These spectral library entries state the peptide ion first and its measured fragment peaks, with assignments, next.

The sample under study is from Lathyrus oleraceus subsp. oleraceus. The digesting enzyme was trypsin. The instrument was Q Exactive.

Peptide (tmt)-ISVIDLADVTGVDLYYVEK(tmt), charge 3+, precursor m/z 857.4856
120.081	395	?
136.076	155	imm. Y
199.108	116	?
201.122	185	?
227.103	199	?
229.118	190	?
230.170	642	tag ion
253.246	662	?
255.253	579	?
259.268	492	?
343.254	96	b1
344.145	124	?
356.145	116	?
357.177	121	?
376.275	999	y1
377.238	160	?
470.189	145	?
489.359	514	?
505.318	355	y2
529.356	202	b3
540.302	217	?
604.386	245	y3
618.402	648	?
641.348	183	?
642.436	157	b4
669.344	967	?
717.475	144	?
757.465	796	b5
767.451	236	y4
782.429	532	?
804.501	104	?
839.456	102	?
865.466	146	?
870.551	369	b6
883.475	902	?
918.546	126	?
930.513	185	y5
941.588	150	b7
1056.614	673	b8
1109.567	161	?
Probability correct: 99%

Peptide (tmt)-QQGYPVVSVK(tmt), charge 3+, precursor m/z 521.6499
120.081	70	?
136.076	322	imm. Y
169.133	193	?
173.150	60	?
175.119	117	?
197.128	64	?
230.170	466	tag ion
243.647	56	?
248.181	52	?
253.248	999	?
255.252	809	?
257.261	499	?
259.267	346	?
273.212	61	?
330.233	52	a1
331.217	50	?
345.197	272	?
358.228	164	b1
375.254	60	?
376.275	494	y1
430.286	97	?
458.281	114	?
465.787	49	?
475.344	129	y2
486.287	162	b2
489.360	48	?
543.309	688	b3
562.376	321	y3
586.413	180	?
656.381	65	?
661.445	212	y4
678.377	335	a4
699.496	73	?
706.372	502	b4
760.514	50	y5
886.557	65	?
888.576	76	?
889.566	66	?
902.490	53	b6
1041.664	185	?
Probability correct: 99%

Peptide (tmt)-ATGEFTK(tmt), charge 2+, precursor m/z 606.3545
136.076	53	?
173.150	47	?
186.153	54	?
188.160	24	?
230.170	485	tag ion
247.197	18	?
253.251	999	?
255.249	736	?
257.258	379	?
259.265	344	?
273.212	105	a1
301.207	113	b1
317.202	22	?
351.311	19	?
374.260	20	a2
376.276	136	y1
402.255	41	b2
404.235	20	?
447.275	22	?
459.277	39	b3
477.323	57	y2
519.262	167	?
560.325	57	a4
588.319	127	b4
616.315	27	?
624.393	75	y3
701.402	23	?
707.390	34	a5
735.386	53	b5
810.457	42	y5
836.439	30	b6
854.450	19	?
911.502	65	y6
982.541	37	?
1039.570	34	?
1053.580	19	?
1054.580	73	?
1056.586	189	?
1146.722	26	?
1211.704	274	prec
Probability correct: 99%

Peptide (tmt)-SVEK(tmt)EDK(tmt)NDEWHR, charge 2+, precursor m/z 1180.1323
110.072	77	imm. H
119.865	48	?
132.963	44	?
155.636	43	?
156.123	53	?
158.092	68	y1-NH3
159.139	48	?
162.054	50	?
175.119	365	y1
181.006	56	?
199.835	58	?
202.866	68	?
211.593	72	?
217.323	72	?
221.818	62	?
230.170	421	tag ion
234.727	60	?
253.249	999	?
255.255	738	?
257.262	693	?
259.267	467	?
272.752	70	?
317.201	74	b1
368.426	80	?
498.257	189	y3
545.312	124	b3
598.401	91	?
627.298	322	y4
661.962	143	?
864.605	120	?
1146.641	324	b6
1213.636	169	y7
1413.714	142	?
1472.252	147	?
1541.840	161	?
1694.618	191	?
1979.867	186	?
2055.716	196	?
2359.272	560	prec
2383.494	187	?
Probability correct: 99%

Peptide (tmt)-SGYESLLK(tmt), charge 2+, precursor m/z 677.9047
110.071	34	?
136.076	31	imm. Y
173.150	39	?
186.153	42	?
188.160	30	?
221.160	13	?
230.170	394	tag ion
248.181	15	?
253.247	999	?
255.249	703	?
257.259	431	?
259.266	317	?
289.207	39	a1
317.202	51	b1
351.312	16	?
374.224	62	b2
376.275	178	y1
489.360	102	y2
509.292	80	a3
537.287	66	b3
602.443	33	y3
638.335	56	a4
666.329	150	b4
689.477	69	y4
725.366	39	a5
735.351	41	b5-H2O
753.361	188	b5
818.520	30	y5
838.450	63	a6
848.439	25	b6-H2O
866.446	115	b6
979.528	59	b7
997.545	29	?
1038.606	43	y7
1125.631	30	?
1181.669	24	?
1196.670	14	?
1197.677	62	?
1199.678	143	?
1354.798	295	prec
Probability correct: 99%